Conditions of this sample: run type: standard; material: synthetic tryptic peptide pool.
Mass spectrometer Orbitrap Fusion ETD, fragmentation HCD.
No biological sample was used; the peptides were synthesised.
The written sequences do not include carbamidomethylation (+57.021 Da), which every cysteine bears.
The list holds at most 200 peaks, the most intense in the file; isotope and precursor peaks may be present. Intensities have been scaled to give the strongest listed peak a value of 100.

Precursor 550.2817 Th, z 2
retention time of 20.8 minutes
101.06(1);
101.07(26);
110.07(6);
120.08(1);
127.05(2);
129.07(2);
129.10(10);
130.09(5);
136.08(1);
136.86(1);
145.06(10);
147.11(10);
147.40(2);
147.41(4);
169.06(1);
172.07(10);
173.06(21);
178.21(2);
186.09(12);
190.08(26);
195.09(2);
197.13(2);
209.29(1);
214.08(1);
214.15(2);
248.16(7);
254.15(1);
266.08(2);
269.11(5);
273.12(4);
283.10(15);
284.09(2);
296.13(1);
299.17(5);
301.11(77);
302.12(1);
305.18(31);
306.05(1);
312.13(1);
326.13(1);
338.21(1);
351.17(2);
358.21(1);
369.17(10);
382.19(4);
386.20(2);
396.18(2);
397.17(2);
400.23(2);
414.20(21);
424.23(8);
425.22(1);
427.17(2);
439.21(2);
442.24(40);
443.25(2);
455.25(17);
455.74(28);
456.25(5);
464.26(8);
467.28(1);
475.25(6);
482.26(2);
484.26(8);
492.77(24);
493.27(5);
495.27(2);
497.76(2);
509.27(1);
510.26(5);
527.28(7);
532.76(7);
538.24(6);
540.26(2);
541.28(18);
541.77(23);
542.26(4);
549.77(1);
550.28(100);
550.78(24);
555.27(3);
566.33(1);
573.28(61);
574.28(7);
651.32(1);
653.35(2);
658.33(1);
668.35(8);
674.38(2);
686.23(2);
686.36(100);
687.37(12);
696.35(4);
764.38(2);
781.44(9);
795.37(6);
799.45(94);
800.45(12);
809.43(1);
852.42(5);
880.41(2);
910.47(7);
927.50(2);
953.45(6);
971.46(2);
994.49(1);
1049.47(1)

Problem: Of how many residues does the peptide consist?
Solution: Number of residues: 10.

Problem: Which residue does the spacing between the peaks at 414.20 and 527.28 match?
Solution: Gap of 113.08 observed, consistent with residue mass 113.08 for leucine or isoleucine (L/I).

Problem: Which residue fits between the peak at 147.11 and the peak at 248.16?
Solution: With a residue mass of 101.05, threonine (T) matches the gap of 101.05.

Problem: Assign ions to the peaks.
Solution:
y1	147.11
y2	248.16
y3	305.18
y4	442.24
y5	573.28
y6	686.36
y7	799.45
y7²⁺	400.23
y8	927.50
y8²⁺	464.26
y9²⁺	492.77
b2	173.06
b3	301.11
b4	414.20
b5	527.28
b6	658.33
b7	795.37
b9	953.45
y1-H2O	129.10
y1-NH3	130.09
y4-H2O	424.23
y4-NH3	425.22
y5-H2O	555.27
y6-H2O	668.35
y7-H2O	781.44
y8-NH3	910.47
y8-H2O²⁺	455.25
y8-NH3²⁺	455.74
y9-NH3²⁺	484.26
b3-H2O	283.10
b3-NH3	284.09
b4-H2O	396.18
b4-NH3	397.17
b5-H2O	509.27
b5-NH3	510.26
a2	145.06
a3	273.12
a4	386.20
precursor-H2O²⁺	541.28
precursor-NH3²⁺	541.77
precursor²⁺	550.28
int(GQ)	186.09
int(HG)	195.09
int(MH)	269.11
int(HGT)	296.13
int(GQL)	299.17
int(MHG)	326.13
int(LLM)	358.21
int(LMH)	382.19
int(MHGT)	427.17
int(LMHG)	439.21
int(LLMH)	495.27
immonium Q	101.07
immonium H	110.07
b3 iso1	302.12
y4 iso1	443.25
y8-NH3²⁺ iso1	456.25
y9²⁺ iso1	493.27
precursor-NH3²⁺ iso1	542.26
precursor²⁺ iso1	550.78
y5 iso1	574.28
y6 iso1	687.37
y7 iso1	800.45

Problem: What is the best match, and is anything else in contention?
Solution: DGQLLMHGTK
Conf.: high

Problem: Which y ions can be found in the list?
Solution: y1, y2, y3, y4, y5, y6, y7, y8 and y9.